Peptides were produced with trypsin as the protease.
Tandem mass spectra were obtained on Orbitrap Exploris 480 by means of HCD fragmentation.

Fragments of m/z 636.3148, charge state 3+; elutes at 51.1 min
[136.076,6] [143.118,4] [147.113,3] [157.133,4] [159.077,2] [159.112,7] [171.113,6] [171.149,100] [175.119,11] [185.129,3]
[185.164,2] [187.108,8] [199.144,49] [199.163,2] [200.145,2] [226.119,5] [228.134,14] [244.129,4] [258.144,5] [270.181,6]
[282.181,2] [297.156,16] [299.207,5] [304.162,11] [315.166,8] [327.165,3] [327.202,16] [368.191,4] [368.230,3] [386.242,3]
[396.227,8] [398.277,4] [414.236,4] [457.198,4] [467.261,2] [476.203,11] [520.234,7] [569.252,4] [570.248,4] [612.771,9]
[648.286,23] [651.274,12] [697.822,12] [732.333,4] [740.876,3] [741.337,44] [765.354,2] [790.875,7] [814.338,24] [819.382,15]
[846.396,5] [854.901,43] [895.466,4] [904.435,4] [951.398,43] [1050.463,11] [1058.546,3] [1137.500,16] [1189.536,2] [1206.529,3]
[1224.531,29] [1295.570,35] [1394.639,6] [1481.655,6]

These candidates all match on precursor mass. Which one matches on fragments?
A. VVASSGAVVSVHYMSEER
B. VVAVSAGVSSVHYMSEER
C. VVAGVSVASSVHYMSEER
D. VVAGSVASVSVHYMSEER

C, peptide VVAGVSVASSVHYMSEER. The b and y ion matches total 15 for A, 17 for B, 25 for C and 20 for D.

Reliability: near certain, 99%
Ions assigned:
171.149 a2+
199.144 b2+
741.337 y13++
854.901 y16++
951.398 y7+
1295.570 y11+
1224.531 y10+
814.338 y6+
648.286 y11++
1137.500 y9+
327.202 b4+
819.382 y15++
228.134 internal VAG
651.274 y5+
697.822 y12++
304.162 y2+
476.203 y7++
175.119 y1+
1050.463 y8+
612.771 y10++
187.108 internal VS
315.166 internal AGVS
159.112 internal VS-CO
520.234 y4+
790.875 y14++
136.076 immonium Y
1481.655 y13+
270.181 b3+
1394.639 y12+
171.113 internal VA
258.144 internal SVA
299.207 a4+
846.396 y16-NH3++
226.119 internal GVS-H2O
143.118 internal VA-CO
244.129 internal GVS
732.333 y13-H2O++
569.252 y9++
904.435 y17++
1206.529 y10-H2O+
159.077 internal AS